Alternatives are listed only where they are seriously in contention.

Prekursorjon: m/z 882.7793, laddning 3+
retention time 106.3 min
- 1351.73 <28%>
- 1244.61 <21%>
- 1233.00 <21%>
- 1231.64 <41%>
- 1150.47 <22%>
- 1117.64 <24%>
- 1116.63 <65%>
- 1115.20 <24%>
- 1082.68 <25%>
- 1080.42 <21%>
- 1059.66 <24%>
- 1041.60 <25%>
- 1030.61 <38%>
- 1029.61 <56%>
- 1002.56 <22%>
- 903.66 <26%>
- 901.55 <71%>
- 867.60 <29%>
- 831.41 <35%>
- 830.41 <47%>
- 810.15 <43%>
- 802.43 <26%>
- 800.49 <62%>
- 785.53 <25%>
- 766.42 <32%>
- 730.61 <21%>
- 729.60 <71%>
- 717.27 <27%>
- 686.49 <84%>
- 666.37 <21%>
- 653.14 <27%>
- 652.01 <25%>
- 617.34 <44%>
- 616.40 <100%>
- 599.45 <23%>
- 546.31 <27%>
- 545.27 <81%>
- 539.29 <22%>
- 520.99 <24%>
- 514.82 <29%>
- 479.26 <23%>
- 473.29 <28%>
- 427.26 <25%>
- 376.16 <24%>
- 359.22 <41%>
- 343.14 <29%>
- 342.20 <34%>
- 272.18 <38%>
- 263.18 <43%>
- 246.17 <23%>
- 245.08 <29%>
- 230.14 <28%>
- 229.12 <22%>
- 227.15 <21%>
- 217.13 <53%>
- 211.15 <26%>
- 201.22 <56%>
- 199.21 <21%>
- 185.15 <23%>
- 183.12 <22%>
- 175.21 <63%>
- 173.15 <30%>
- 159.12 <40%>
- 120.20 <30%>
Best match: M(+15.99)DLGFHIPIFDIDGGTTAIAGELAR
Reliability: very high, 99%
PTMs: oxidation on M1; Chemical formula: C118H184N30O37S; Monoisotopic mass: 2645.3159 Da; Mass error: +0.0 ppm; Share of listed intensity explained: 52%; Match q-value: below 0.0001; From protein: Monooxygenase (MSMEG_1749, A0QT84); Taxon: Mycolicibacterium smegmatis; Precursor neutral mass: 2645.316 Da
Fragment assignments: 120.20 (Imm-F); 175.21 (y1+); 229.12 (y2-NH3+); 245.08 (b2-H2O+); 246.17 (y2+); 263.18 (b2+); 342.20 (y3-NH3+); 359.22 (y3+); 376.16 (b3+); 520.99 (b9++); 545.27 (y5+); 546.31 (y5+ 13C); 616.40 (y6+); 617.34 (y6+ 13C); 652.01 (b11++); 717.27 (b6+); 729.60 (y7+); 785.53 (b14-H2O++); 800.49 (y8+); 802.43 (a7+); 830.41 (b7+); 901.55 (y9+); 1002.56 (y10+); 1041.60 (y11-H2O+); 1059.66 (y11+); 1080.42 (b21++); 1116.63 (y12+); 1117.64 (y12+ 13C); 1231.64 (y13+)

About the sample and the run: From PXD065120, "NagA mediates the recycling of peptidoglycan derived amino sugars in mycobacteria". Species of origin: Mycolicibacterium smegmatis. Sample details: material: whole cells; medium: Middlebrook 7H9; time: mid-exponential phase (OD600 0.8); genotype: wild type. The protease used was trypsin. These spectra were measured on Orbitrap Fusion. Fragment masses are of low resolution, good to about 0.5 m/z.